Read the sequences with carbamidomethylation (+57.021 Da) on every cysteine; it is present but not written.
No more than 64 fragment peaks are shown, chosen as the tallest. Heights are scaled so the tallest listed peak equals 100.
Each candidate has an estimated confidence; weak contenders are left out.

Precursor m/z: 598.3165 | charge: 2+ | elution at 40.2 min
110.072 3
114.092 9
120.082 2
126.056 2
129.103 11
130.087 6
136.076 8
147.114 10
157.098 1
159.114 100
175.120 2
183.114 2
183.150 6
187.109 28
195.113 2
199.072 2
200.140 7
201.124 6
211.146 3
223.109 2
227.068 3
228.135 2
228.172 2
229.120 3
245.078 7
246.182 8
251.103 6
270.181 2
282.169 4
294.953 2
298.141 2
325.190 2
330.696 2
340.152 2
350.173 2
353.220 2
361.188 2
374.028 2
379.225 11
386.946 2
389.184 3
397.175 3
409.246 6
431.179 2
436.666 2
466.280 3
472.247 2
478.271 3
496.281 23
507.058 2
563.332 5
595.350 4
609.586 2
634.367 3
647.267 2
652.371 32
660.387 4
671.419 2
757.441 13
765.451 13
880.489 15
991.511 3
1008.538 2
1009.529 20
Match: SVEN(deam)LGVSYVK, probability 99%
Monoisotopic mass: 1194.6132 Da; Error: +4.4 ppm; Cleavages seen: 9 of 10; Protein match: DNA primase large subunit (PRIM2, P49643); Protein positions: 55-65; Protein's organism: Homo sapiens; Measured neutral mass: 1194.618 Da; Order not fixed by the main ion series: S1-V2
Annotated peaks: 147.114 -> y1 | 246.182 -> y2 | 409.246 -> y3 | 496.281 -> y4 | 595.350 -> y5 | 652.371 -> y6 | 765.451 -> y7 | 880.489 -> y8 | 1009.529 -> y9 | 187.109 -> b2 | 431.179 -> b4 | 129.103 -> y1-18 | 130.087 -> y1-17 | 228.172 -> y2-18 | 478.271 -> y4-18 | 634.367 -> y6-18 | 991.511 -> y9-18 | 298.141 -> b3-18 | 159.114 -> a2 | 157.098 -> internal GV | 201.124 -> internal VE-28 | 223.109 -> internal SY-28 | 227.068 -> internal EN(deam)-18 | 229.120 -> internal VE | 245.078 -> internal EN(deam) | 251.103 -> internal SY | 270.181 -> internal LGV | 350.173 -> internal VSY | 136.076 -> Imm-Y

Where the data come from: Organism(s): Homo sapiens. The protease used was trypsin. How were the ions fragmented? By HCD.